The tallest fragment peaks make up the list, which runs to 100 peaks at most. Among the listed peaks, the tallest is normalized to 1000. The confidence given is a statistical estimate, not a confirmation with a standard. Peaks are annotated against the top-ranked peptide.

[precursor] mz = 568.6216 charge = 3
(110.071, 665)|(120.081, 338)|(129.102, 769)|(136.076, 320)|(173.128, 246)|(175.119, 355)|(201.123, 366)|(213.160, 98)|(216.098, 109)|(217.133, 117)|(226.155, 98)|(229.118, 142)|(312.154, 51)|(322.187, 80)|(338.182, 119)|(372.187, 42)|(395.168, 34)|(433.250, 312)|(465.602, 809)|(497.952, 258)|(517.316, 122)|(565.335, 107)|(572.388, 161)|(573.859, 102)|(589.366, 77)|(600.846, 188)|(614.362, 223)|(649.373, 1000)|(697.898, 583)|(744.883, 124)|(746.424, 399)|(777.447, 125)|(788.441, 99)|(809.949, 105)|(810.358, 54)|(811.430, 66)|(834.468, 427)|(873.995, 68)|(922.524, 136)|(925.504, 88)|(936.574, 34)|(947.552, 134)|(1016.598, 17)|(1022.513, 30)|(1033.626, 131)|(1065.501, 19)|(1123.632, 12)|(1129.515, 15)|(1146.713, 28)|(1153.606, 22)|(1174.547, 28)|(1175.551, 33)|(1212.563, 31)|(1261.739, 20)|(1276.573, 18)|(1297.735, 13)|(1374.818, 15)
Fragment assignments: 110.07 = imm. H; 120.08 = imm. F; 175.12 = y1; 216.10 = b2; 744.88 = y12++; 788.44 = y6; 925.50 = y7; 1153.61 = y9; 1212.56 = b11-H2O
ID: SQSTFDIHKADWIR, 0.90
Chemical formula: C76H114N22O23
Intensity explained: 18%
Cleavages seen: 5 of 13
Species: Homo sapiens
Precursor neutral mass: 1702.843 Da
Residues whose order the peaks leave open: S1-Q2, S3-F5, D6-I7, K9-I13

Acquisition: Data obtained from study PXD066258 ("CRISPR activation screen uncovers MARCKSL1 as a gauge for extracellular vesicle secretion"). Sample: Homo sapiens. The sample was digested using trypsin. The method of fragmentation was HCD.